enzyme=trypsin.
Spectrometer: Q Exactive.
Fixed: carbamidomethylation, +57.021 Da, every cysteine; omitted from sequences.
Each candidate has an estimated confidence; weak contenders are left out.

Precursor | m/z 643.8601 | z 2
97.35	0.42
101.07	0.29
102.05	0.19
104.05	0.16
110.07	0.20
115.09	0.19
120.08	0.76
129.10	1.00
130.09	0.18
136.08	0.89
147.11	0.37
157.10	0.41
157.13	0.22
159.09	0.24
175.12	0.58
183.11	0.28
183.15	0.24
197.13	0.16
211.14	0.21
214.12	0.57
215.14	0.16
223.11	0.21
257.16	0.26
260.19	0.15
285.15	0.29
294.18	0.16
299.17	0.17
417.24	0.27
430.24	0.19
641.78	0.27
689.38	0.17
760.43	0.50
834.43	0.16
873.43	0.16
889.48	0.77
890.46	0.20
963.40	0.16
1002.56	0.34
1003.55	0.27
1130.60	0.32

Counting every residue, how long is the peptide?
Length: 13 residues.

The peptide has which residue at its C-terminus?
Lysine (K).

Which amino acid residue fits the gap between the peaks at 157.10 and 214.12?
Between the peaks lies a gap of 57.02, matching glycine (G), for which the residue mass is 57.02.

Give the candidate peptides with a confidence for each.
GVGALEATAWALK
Probability correct: 99%

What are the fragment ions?
147.11 y(1), 260.19 y(2), 760.43 y(7), 889.48 y(8), 1002.56 y(9), 157.10 b(2), 214.12 b(3), 285.15 b(4), 130.09 y(1)-NH3, 129.10 a(2), 257.16 a(4), 102.05 E immonium, 159.09 W immonium

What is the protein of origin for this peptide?
F-actin monooxygenase (A0A8C0MXM5), residues 530 to 542 (shared; other genes: 8).

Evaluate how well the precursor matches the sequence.
m/z (calc) = 643.8588; error = +2.0 ppm.

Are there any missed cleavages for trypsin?
Count: 0.

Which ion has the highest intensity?
The peak at m/z 129.10 is assigned to a(2), which represents the first 2 residues (GV), charge 1+, minus CO.